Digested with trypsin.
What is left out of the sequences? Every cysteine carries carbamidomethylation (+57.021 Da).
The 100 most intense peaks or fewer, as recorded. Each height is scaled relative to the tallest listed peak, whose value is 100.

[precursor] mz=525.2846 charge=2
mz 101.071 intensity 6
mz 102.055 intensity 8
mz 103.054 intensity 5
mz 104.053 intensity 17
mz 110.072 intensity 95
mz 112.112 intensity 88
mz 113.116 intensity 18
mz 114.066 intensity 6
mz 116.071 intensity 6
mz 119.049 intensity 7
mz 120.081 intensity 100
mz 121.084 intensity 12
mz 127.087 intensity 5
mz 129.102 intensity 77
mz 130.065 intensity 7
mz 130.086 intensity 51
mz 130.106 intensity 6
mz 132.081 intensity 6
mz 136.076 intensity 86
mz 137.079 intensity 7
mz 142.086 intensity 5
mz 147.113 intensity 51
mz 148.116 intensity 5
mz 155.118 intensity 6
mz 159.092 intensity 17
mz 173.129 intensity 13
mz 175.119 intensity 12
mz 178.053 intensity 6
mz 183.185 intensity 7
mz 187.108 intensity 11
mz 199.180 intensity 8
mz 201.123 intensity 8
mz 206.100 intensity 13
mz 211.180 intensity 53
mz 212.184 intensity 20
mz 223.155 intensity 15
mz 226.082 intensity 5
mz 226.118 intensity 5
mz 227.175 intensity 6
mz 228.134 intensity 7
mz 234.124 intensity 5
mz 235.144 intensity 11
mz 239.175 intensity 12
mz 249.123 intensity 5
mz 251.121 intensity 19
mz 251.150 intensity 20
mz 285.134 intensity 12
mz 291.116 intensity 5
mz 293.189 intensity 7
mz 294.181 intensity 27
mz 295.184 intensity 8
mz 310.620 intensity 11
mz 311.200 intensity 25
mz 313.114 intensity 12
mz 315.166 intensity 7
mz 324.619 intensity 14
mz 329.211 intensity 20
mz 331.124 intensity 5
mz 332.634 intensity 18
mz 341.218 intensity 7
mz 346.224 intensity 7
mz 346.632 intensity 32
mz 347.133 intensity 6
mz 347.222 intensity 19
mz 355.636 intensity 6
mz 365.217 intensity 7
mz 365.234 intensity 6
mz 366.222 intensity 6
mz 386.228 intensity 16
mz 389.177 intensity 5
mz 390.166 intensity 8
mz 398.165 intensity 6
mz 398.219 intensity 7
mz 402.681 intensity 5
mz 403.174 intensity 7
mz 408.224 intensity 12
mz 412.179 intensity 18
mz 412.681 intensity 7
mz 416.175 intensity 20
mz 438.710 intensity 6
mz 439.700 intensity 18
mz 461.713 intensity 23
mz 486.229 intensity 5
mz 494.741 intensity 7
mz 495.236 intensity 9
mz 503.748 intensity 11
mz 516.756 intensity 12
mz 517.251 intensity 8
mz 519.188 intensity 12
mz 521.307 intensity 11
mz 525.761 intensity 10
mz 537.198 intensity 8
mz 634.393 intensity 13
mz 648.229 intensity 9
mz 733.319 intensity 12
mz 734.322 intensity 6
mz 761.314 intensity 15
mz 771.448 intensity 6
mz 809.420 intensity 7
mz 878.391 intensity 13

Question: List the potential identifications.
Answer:
#1 MFHLINFK (99%)

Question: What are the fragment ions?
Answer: 104.053 (imm. M), 110.072 (imm. H), 120.081 (imm. F), 121.084 (imm. F isotope), 129.102 (y1-H2O), 130.086 (y1-NH3), 130.106 (y1-H2O isotope), 147.113 (y1), 148.116 (y1 isotope), 251.121 (a2), 294.181 (y2), 295.184 (y2 isotope), 341.218 (int LIN), 386.228 (y6 2+), 398.165 (b3-H2O), 398.219 (int FHL), 408.224 (y3), 416.175 (b3), 521.307 (y4), 634.393 (y5), 771.448 (y6)

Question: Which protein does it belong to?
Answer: Major urinary protein (P02761), residues 121 to 128; it is shared, with other genes numbering 5.

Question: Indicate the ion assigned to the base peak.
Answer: m/z 120.081 is identified as imm. F, representing the immonium ion of phenylalanine.

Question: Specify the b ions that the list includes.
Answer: b3.

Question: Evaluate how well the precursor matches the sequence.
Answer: The calculated value is m/z 525.2837, and the resulting error is +1.8 ppm.